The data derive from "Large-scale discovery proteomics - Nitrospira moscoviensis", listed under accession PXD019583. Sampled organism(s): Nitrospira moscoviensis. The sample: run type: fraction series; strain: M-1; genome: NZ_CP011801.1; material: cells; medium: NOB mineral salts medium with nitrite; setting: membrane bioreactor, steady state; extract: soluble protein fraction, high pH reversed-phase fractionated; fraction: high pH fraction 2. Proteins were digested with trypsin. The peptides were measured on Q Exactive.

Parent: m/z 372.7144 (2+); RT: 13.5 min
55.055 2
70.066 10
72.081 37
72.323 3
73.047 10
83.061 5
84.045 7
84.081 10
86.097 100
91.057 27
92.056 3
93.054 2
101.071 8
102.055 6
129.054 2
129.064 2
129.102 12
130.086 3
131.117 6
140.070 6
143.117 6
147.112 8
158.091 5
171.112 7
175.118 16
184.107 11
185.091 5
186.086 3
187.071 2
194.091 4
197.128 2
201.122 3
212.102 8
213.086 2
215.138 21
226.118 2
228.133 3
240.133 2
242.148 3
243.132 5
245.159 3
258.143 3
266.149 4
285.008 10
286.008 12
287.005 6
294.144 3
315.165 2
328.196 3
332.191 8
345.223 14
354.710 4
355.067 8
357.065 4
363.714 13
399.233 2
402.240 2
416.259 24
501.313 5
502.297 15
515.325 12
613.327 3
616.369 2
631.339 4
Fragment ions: 147.112 -> y1 +K, 332.191 -> y3 +GQ, 502.297 -> y5 +GL, 631.339 -> y6 +E, 243.132 -> b2 +LE, 129.102 -> y1-H2O, 130.086 -> y1-NH3, 258.143 -> y2-NH3, 315.165 -> y3-NH3, 613.327 -> y6-H2O, 215.138 -> a2, 228.133 -> int. GLG, 84.045 -> imm(E-H2O), 84.081 -> imm(K-NH3), 86.097 -> imm(L/I), 101.071 -> imm(Q), 102.055 -> imm(E)
ID: LEGLGQK
Estimated probability: 0.98
Calculated mass: 743.4178 Da | Mass error: -4.7 ppm | Explained intensity: 40% | Cleavages seen: 4 of 6 | From protein: Putative Tol-Pal system protein YbgF (Modular protein) (NITMOv2_3694, A0A0K2GGL8) | Position in protein: 286-292 | Species: Nitrospira moscoviensis | Measured neutral mass: 743.414 Da | Residues whose order the peaks leave open: G3-L4, G5-Q6